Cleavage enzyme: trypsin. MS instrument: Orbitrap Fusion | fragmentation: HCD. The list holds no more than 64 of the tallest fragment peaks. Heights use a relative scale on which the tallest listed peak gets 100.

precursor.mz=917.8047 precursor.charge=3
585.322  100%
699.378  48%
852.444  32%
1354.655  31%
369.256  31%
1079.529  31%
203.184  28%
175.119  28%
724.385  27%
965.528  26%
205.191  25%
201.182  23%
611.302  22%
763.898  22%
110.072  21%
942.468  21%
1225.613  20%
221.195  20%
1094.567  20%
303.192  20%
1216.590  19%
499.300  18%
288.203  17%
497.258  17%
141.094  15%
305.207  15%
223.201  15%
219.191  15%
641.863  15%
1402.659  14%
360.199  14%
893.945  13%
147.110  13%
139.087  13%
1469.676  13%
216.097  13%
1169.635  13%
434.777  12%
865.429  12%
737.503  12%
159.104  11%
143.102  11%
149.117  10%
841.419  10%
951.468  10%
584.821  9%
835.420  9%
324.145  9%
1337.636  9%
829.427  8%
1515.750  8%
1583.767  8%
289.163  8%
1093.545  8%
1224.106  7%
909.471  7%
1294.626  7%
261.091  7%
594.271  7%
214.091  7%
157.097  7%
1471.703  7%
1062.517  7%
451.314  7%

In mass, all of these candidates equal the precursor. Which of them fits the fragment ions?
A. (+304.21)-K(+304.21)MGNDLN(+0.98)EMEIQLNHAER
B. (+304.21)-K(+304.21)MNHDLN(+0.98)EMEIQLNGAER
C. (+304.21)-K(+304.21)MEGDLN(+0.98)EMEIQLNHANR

Final answer: C, (+304.21)-K(+304.21)MEGDLN(+0.98)EMEIQLNHANR. b and y ions that find a matching peak: 4 for A, 4 for B and 23 for C.

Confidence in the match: 99%
Assignments: 110.072 -> Imm-H, 175.119 -> y1, 261.091 -> int ME, 289.163 -> y2, 360.199 -> y3, 369.256 -> b1(2+), 434.777 -> b2(2+), 497.258 -> y4, 499.300 -> b3(2+), 585.322 -> b5(2+), 594.271 -> y5-17, 611.302 -> y5, 641.863 -> b6(2+), 699.378 -> b7(2+), 724.385 -> y6, 737.503 -> b1, 763.898 -> b8(2+), 829.427 -> b9(2+), 835.420 -> y7-17, 852.444 -> y7, 893.945 -> b10(2+), 965.528 -> y8, 1094.567 -> y9, 1169.635 -> b5, 1225.613 -> y10, 1337.636 -> y11-17, 1354.655 -> y11, 1469.676 -> y12